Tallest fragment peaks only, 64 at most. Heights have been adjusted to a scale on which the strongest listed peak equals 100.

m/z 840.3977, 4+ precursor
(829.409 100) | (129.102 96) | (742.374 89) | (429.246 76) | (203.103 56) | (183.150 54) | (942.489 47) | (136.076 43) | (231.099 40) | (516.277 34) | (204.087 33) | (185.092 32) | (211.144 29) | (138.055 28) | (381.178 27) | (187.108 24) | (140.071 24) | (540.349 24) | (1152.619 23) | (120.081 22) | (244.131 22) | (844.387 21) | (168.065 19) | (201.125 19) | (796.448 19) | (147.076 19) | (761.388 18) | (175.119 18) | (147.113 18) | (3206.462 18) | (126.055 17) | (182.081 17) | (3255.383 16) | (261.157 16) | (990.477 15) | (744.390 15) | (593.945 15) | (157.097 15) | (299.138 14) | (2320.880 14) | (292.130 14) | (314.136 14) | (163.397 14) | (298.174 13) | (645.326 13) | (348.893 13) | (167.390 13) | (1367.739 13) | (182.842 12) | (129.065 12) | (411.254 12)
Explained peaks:
147.113	y1
261.157	y2
429.246	y4
516.277	y5
645.326	y6
742.374	y7
829.409	y8
942.489	y9
1152.619	y11
231.099	b2
129.102	y1-H2O
244.131	y2-NH3
203.103	a2
298.174	int(ISP)
314.136	int(SPE)
381.178	int(PPAD)
First choice: TEPPADM(ox)LNGDKSKDSSQSSDPLISPESPANK
Certainty: fairly high
Also possible: n/a
PTMs: oxidation on M7; Formula: C138H224N38O57S; Explained intensity: 49%; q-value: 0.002; Protein match: Glycerol-3-phosphate dehydrogenase (ALT_8351, A0AAN4TEQ9); Location: 674-705; Precursor neutral mass: 3357.562 Da

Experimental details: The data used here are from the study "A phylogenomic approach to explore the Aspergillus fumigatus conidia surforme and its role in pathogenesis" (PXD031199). The sample: material: conidial surface peptides (trypsin shaving); medium: potato dextrose agar. Protein cleavage by trypsin. Spectrometer: Q Exactive HF.